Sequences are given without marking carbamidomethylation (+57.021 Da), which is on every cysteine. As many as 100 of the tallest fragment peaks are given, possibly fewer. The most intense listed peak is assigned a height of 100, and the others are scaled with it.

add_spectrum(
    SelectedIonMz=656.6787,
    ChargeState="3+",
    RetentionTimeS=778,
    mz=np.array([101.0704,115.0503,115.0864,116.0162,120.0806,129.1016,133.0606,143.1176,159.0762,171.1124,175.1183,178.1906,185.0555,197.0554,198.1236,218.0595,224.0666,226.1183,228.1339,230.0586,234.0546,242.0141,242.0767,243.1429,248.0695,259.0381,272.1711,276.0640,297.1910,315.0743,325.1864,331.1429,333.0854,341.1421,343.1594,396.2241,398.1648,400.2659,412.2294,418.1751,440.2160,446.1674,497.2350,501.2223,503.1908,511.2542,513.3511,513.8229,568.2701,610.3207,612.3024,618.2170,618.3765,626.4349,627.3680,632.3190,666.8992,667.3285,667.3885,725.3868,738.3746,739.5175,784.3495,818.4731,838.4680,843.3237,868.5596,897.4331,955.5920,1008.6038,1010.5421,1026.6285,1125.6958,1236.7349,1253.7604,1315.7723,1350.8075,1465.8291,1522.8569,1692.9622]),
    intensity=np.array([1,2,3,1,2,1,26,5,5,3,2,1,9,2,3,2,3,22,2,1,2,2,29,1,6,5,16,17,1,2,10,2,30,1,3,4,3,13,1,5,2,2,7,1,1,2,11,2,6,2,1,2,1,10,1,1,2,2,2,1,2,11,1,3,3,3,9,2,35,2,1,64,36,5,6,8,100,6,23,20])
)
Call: DCGLGDPQVASELLLKPR
Confidence in the match: very strong
PTMs: only the fixed ones
Precursor error: -0.2 ppm
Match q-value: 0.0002
Order not fixed by the main ion series: D1-C2
Fragment ions: 101.0704 imm(Q); 143.1176 internal GL-CO; 159.0762 internal AS; 171.1124 internal GL; 175.1183 y1; 198.1236 internal PQ-CO; 218.0595 internal CG; 226.1183 internal PQ; 228.1339 internal QV; 248.0695 a2; 272.1711 y2; 276.0640 b2; 315.0743 b3-H2O; 325.1864 internal PQV; 331.1429 internal CGL; 333.0854 b3; 341.1421 internal DPQ; 343.1594 internal GLGD; 396.2241 internal PQVA; 398.1648 internal GDPQ; 400.2659 y3; 418.1751 a4; 440.2160 internal DPQV; 446.1674 b4; 503.1908 b5; 513.3511 y4; 513.8229 y9(2+); 618.2170 b6; 618.3765 y11-H2O(2+); 626.4349 y5; 666.8992 y12-H2O(2+); 667.3885 y12-NH3(2+); 739.5175 y6; 818.4731 y15(2+); 838.4680 y16-NH3(2+); 843.3237 b8; 868.5596 y7; 955.5920 y8; 1026.6285 y9; 1125.6958 y10; 1236.7349 y11-NH3; 1253.7604 y11; 1350.8075 y12; 1465.8291 y13; 1522.8569 y14; 1692.9622 y16

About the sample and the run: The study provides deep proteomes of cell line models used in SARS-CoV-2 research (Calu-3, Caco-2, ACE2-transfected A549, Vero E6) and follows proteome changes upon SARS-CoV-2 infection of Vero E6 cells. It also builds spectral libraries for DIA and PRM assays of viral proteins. Conditions of this sample: material: cells. The peptides result from digestion with trypsin. The instrument used was Orbitrap Fusion Lumos.